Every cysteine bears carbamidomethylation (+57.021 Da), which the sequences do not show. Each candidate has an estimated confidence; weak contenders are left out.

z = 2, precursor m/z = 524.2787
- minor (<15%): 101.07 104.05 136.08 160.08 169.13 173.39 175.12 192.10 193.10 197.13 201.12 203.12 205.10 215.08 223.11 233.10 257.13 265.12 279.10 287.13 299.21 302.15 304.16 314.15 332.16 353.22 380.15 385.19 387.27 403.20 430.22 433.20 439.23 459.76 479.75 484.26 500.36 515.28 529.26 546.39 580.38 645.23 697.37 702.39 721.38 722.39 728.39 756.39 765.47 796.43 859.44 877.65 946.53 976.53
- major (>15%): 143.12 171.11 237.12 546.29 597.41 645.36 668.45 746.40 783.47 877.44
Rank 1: AVMTVLEER (0.99)
Mods: none; Formula: C44H78N12O15S; Precursor mass error: -0.2 ppm; Backbone bonds with an ion: 7 of 8; Protein's organism: Ferrimicrobium acidiphilum; Observed mass: 1046.543 Da
Fragment matches: 104.05 [immonium M]; 143.12 [a2]; 171.11 [b2]; 175.12 [y1]; 201.12 [internal-TV]; 205.10 [internal-MT-CO]; 215.08 [internal-MT-H2O]; 233.10 [internal-MT]; 287.13 [y2-NH3]; 302.15 [b3]; 304.16 [y2]; 314.15 [internal-VMT-H2O]; 332.16 [internal-VMT]; 385.19 [b4-H2O]; 403.20 [b4]; 430.22 [y7-H2O²⁺]; 433.20 [y3]; 439.23 [y7²⁺]; 479.75 [y8-H2O²⁺]; 484.26 [b5-H2O]; 515.28 [parent-H2O²⁺]; 529.26 [y4-NH3]; 546.29 [y4]; 645.36 [y5]; 728.39 [y6-H2O]; 746.40 [y6]; 859.44 [y7-H2O]; 877.44 [y7]
Another precursor seems to contribute: TYDAPIIVR, 2+, precursor 524.30. Ions: 265.12 [b2]; 380.15 [b3]; 387.27 [y3]; 500.36 [y4]; 597.41 [y5]; 668.45 [y6]; 783.47 [y7]

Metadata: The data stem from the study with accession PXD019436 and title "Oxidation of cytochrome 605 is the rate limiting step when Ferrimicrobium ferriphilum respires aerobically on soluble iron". The sample originates from Ferrimicrobium acidiphilum DSM 19497. Enzyme: trypsin. MS instrument: Orbitrap Fusion | fragmentation: HCD.